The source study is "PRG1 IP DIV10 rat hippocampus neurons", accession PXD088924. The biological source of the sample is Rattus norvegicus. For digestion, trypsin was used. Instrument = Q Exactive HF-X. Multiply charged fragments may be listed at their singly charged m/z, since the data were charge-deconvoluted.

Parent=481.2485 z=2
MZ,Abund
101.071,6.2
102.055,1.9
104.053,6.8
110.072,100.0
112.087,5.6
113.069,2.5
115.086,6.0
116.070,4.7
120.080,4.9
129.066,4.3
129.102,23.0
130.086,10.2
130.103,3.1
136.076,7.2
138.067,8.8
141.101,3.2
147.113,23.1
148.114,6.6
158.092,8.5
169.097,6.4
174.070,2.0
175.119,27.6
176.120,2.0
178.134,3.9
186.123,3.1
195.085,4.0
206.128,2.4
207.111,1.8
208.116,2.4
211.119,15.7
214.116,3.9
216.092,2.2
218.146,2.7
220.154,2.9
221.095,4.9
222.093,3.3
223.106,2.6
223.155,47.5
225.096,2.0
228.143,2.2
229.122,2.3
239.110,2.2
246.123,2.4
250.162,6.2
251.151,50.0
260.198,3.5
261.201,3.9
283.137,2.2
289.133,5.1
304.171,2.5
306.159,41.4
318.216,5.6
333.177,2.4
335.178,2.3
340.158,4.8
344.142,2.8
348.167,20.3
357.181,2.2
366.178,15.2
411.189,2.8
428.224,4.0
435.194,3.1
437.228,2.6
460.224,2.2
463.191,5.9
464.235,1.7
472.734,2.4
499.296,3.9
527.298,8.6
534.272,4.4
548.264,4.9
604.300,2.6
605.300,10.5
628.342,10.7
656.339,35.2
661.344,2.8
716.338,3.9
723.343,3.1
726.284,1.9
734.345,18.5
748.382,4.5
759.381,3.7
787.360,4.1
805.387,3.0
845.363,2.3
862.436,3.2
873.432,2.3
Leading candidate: AREAVEMR
Chance of being right: 99%
Theoretical neutral mass: 960.4811 Da
Mass error: +1.4 ppm
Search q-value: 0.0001
Protein: SNW domain-containing protein 1 (Snw1, D4A8G7)
Organism: Rattus norvegicus
Measured neutral mass: 960.482 Da
Residues whose order the peaks leave open: A1-R2
Ion assignments: Imm-E = 102.055 | Imm-M = 104.053 | Imm-R-NH3 = 112.087 | y1-NH3 = 158.092 | y1 = 175.119 | y1 isotope = 176.120 | b2-NH3 = 211.119 | b2 = 228.143 | y2-NH3 = 289.133 | y2 = 306.159 | b3-NH3 = 340.158 | b3 = 357.181 | b4 = 428.224 | y3 = 435.194 | precursor-NH3++ = 472.734 | a5 = 499.296 | b5 = 527.298 | y4 = 534.272 | y5 = 605.300 | a6 = 628.342 | b6 = 656.339 | y6-H2O = 716.338 | y6 = 734.345 | y7-NH3 = 873.432